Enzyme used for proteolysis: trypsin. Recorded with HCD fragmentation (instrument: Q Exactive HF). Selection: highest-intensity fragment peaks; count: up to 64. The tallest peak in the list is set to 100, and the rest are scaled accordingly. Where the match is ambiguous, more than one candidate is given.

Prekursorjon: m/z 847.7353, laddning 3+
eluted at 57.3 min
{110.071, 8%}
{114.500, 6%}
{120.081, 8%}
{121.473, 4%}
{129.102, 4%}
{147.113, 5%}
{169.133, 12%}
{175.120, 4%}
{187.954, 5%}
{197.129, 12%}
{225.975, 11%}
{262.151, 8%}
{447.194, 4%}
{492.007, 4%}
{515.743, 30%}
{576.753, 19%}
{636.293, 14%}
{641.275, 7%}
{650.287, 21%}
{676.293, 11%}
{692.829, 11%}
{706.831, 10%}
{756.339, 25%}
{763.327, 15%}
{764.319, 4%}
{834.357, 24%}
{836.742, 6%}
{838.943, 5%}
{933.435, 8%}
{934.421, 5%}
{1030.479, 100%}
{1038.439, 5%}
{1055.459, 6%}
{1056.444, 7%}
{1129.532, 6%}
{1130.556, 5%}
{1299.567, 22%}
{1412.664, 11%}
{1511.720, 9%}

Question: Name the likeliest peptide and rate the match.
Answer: FNDEHIPDSPFIVPVASPSDDSR
Est. probability: 0.99
Other candidates: nothing close

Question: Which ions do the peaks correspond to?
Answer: 175.12 is y1; 262.15 is y2; 676.29 is y6; 763.33 is y7; 834.36 is y8; 933.44 is y9; 1030.48 is y10; 515.74 is y10^2; 1129.53 is y11; 756.34 is b6; 1055.46 is b9; 576.75 is b10^2; 1299.57 is b11; 650.29 is b11^2; 1412.66 is b12; 706.83 is b12^2; 1511.72 is b13; 641.28 is b11-18^2; 169.13 is int. VP-28; 197.13 is int. VP; 110.07 is H immonium; 120.08 is F immonium

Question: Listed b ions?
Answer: b6, b9, b10, b11, b12 and b13.